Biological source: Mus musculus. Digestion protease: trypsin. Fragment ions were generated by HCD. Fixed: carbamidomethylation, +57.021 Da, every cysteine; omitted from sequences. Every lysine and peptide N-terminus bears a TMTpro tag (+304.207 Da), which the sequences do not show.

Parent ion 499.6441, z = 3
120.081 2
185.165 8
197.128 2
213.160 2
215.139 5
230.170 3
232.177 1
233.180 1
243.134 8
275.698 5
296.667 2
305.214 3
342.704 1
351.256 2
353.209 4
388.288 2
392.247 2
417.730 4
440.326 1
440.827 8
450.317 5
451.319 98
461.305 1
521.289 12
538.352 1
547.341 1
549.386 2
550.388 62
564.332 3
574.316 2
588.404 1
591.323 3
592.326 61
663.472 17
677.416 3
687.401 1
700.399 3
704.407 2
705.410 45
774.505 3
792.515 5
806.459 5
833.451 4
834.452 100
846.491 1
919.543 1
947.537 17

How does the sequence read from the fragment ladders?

The 3+ precursor ion, m/z 499.6441, has neutral mass 1495.910 Da.

The y ladder begins at 19.018 (water plus a proton) and is read from the C-terminus:
y1 451.319: +432.301 = K(+304.21)
y2 550.388: +99.069 = V
y3 663.472: +113.084 = L/I
y4 792.515: +129.043 = E
From the last y ion to the intact peptide (MH+): 704.40 = a gap, not read here

b series (read from the N-terminus; start 1.007, a proton):
b1 392.247: +391.240 = S with the terminal +304.21
b2 521.289: +129.042 = E
b3 592.326: +71.037 = A
b4 705.410: +113.084 = L/I
b5 834.452: +129.042 = E
b6 947.537: +113.085 = L/I
Mass difference, last b ion to MH+ minus H2O: 531.37 = possibly K(+304.21) + V

The match is the peptide SEALELVK. Its calculated mass is 1495.911 Da. Telling L from I takes more than these masses.

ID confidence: almost certain, 99%
Identified fragments:
m/z 185.17: int LV-CO
m/z 213.16: int LV
m/z 215.14: int LE-CO
m/z 243.13: int LE
m/z 275.70: y2 2+
m/z 305.21: whole tag
m/z 392.25: b1
m/z 451.32: y1
m/z 521.29: b2
m/z 550.39: y2
m/z 564.33: a3
m/z 574.32: b3-H2O
m/z 592.33: b3
m/z 663.47: y3
m/z 677.42: a4
m/z 687.40: b4-H2O
m/z 705.41: b4
m/z 774.51: y4-H2O
m/z 792.52: y4
m/z 806.46: a5
m/z 834.45: b5
m/z 919.54: a6
m/z 947.54: b6